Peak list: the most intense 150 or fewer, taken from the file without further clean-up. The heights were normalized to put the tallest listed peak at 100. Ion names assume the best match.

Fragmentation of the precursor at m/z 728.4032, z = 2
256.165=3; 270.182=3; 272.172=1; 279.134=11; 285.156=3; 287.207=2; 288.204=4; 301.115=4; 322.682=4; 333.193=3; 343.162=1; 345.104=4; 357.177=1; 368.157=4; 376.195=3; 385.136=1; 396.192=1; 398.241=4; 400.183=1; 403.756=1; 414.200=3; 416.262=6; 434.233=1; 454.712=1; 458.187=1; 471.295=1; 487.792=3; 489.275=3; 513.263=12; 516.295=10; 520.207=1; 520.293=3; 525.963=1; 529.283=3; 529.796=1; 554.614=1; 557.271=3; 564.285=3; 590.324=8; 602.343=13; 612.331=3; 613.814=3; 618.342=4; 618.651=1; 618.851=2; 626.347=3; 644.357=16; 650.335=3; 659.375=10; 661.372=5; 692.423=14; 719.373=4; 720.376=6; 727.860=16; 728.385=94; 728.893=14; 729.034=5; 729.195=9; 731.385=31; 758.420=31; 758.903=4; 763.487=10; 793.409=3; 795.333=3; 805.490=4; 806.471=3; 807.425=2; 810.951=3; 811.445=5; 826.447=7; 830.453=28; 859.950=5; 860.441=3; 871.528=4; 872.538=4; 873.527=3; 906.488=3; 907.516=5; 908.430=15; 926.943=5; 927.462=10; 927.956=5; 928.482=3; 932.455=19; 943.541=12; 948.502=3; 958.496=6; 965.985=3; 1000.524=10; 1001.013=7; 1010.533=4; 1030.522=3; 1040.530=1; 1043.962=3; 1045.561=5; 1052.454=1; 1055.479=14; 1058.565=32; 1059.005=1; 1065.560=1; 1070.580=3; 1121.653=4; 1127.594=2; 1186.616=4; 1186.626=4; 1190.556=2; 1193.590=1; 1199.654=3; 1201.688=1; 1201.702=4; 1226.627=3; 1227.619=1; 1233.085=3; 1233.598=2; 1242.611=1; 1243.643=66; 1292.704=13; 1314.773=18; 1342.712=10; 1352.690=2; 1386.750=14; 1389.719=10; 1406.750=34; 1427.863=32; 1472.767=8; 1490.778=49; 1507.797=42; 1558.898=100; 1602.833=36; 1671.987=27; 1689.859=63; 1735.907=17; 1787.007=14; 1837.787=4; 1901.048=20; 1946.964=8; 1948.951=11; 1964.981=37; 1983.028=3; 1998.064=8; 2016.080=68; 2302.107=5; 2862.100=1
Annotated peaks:
- 288.204: y2+
- 416.262: y3+
- 602.343: y4+
- 731.385: y5+
- 830.453: y6+
- 943.541: y7+
- 1058.565: y8+
- 1186.626: y9+
- 1243.643: y10+
- 1342.712: y11+
- 270.182: b3+
- 398.241: b4+
- 513.263: b5+
- 626.347: b6+
- 1226.627: y10-NH3+
- 613.814: y10-NH3++
Rank 1: IVGQDLVEWQIR (prob. 0.99)
Elemental formula: C66H106N18O19 | Matched intensity: 16% | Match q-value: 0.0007 | Observed mass: 1454.792 Da | Cleavage: one end was not made by the enzyme | Residues the ladder does not order: I11-R12

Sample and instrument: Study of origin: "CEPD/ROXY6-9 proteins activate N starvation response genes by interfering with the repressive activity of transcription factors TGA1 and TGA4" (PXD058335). The biological source of the sample is Arabidopsis thaliana. Experimental condition: strain: Col-0; material: root; treatment: biotin 150 µM, 1 h; extract: streptavidin pull-down of biotinylated proteins. Proteins were cut into peptides with trypsin. These spectra were measured on Q Exactive HF. Multiply charged fragments may be listed at their singly charged m/z, since the data were charge-deconvoluted.